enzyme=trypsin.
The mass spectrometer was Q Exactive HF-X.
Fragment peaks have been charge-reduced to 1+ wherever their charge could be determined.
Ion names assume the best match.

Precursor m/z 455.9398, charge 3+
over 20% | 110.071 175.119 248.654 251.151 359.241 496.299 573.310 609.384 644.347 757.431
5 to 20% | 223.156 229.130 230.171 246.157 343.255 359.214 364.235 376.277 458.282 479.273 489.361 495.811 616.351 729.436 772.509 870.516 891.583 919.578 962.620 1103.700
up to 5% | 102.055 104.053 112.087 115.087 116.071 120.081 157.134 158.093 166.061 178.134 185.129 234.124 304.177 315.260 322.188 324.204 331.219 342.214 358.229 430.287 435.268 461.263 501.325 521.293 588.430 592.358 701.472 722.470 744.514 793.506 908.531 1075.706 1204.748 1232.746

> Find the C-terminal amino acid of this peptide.
R, that is, arginine.

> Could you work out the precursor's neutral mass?
1364.798 Da, found by subtracting 1.00728 from the m/z and multiplying the difference by 3.

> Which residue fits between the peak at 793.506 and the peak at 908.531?
With a residue mass of 115.027, aspartate (D) matches the gap of 115.025.

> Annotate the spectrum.
175.12	y1 +R
246.16	y2 +A
359.24	y3 +L
496.30	y4 +H
248.65	y4^2+
609.38	y5 +L
722.47	y6 +L
793.51	y7 +A
908.53	y8 +D
359.21	b1 +(tmt)-E
458.28	b2 +V
573.31	b3 +D
644.35	b4 +A
757.43	b5 +L
870.52	b6 +L
158.09	y1-17
229.13	y2-17
342.21	y3-17
479.27	y4-17
592.36	y5-17
331.22	a1
430.29	a2
616.35	a4
729.44	a5
157.13	int AL-28
185.13	int AL
223.16	int LH-28
251.15	int LH
322.19	int HLA
364.24	int LLH
102.06	imm(E)
110.07	imm(H)
112.09	imm(R-17)
230.17	tag ion

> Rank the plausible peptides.
(tmt)-EVDALLHLAR
ID confidence: 0.99

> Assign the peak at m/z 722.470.
m/z 722.470 is y6: the last 6 residues (LLHLAR), charge 1+.